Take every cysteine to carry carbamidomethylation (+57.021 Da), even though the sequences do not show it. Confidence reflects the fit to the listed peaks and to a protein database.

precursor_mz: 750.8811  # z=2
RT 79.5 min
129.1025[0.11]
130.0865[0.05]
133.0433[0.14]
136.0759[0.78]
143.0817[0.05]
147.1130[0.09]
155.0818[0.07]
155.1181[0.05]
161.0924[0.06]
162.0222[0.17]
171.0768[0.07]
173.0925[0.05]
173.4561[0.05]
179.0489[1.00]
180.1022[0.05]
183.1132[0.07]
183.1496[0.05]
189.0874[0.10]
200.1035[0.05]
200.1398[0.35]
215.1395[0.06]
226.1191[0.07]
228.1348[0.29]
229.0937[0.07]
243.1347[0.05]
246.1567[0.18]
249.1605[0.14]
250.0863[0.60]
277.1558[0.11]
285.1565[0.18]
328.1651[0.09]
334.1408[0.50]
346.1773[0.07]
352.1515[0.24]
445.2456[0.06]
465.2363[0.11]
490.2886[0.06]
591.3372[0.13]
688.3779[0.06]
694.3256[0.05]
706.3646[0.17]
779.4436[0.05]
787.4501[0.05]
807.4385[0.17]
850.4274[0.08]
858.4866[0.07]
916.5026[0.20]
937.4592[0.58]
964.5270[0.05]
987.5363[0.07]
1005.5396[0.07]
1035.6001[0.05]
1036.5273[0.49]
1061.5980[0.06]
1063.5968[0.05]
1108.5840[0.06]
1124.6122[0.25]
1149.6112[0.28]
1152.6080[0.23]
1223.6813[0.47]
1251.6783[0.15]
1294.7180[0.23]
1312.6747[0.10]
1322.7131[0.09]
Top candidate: STYLVSRPTFVAC, firm
Theoretical neutral mass: 1499.7443 Da
Precursor error: +2.3 ppm
Explained intensity: 70%
Bond coverage: 10 of 12
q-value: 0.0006
Observed mass: 1499.748 Da
Ion assignments: 179.0489 y1 +C, 250.0863 y2 +A, 694.3256 y6, 850.4274 y7 +R, 937.4592 y8 +S, 1036.5273 y9 +V, 1149.6112 y10 +L, 1312.6747 y11 +Y, 189.0874 b2 +ST, 352.1515 b3 +Y, 465.2363 b4 +L, 807.4385 b7 +VSR, 1005.5396 b9 +PT, 1152.6080 b10 +F, 1251.6783 b11 +V, 1322.7131 b12 +A, 171.0768 b2-H2O, 334.1408 b3-H2O, 987.5363 b9-H2O, 161.0924 a2, 779.4436 a7, 1124.6122 a10, 1223.6813 a11, 1294.7180 a12, 249.1605 int YL-CO, 277.1558 int YL, 328.1651 int PTF-H2O, 346.1773 int PTF, 445.2456 int PTFV, 133.0433 immonium C(cam), 136.0759 immonium Y

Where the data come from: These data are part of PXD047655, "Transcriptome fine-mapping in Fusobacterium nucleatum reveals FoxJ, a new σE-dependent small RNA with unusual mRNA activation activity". The origin of the sample is Fusobacterium nucleatum subsp. nucleatum ATCC 23726. The study maps transcript 5' and 3' ends in Fusobacterium nucleatum and characterises FoxJ, a sigma E-dependent small RNA. Proteomics compared cells overexpressing FoxJ from a plasmid with empty-plasmid controls, by analysis of an excised SDS gel band and by label-free total proteome analysis. Cleaved with trypsin. Instrument used: Orbitrap Fusion. Fragmentation used: HCD.